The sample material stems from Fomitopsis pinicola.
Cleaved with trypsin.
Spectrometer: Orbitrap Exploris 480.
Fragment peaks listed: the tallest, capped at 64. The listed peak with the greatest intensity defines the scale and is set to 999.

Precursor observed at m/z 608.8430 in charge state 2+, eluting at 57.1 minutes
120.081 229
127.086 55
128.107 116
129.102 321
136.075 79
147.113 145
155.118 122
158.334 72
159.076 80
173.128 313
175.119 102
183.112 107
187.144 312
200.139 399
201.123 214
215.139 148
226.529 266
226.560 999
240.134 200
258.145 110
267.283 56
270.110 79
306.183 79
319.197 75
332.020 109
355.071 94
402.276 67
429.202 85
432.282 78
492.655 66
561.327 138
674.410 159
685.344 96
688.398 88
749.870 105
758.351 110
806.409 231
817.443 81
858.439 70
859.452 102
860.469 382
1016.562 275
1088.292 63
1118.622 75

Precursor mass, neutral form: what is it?
1215.671 Da; that is (m/z − 1.00728) times 2.

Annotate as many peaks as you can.
129.102 (y_1-18); 147.113 (y_1); 173.128 (a_2); 183.112 (b_2-18); 201.123 (b_2); 240.134 (b_3-18); 258.145 (b_3); 319.197 (y_3); 429.202 (int. DAIE); 432.282 (y_4); 561.327 (y_5); 674.410 (y_6); 860.469 (y_8); 1016.562 (y_10)

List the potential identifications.
#1 VTGVDAIELATK [99%]

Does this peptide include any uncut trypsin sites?
Zero.

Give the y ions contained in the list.
y1, y3, y4, y5, y6, y8 and y10.

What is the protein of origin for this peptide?
Uncharacterized protein (FOMPIDRAFT_100664, S8F3K6, Fomitopsis schrenkii), residues 1323 to 1334.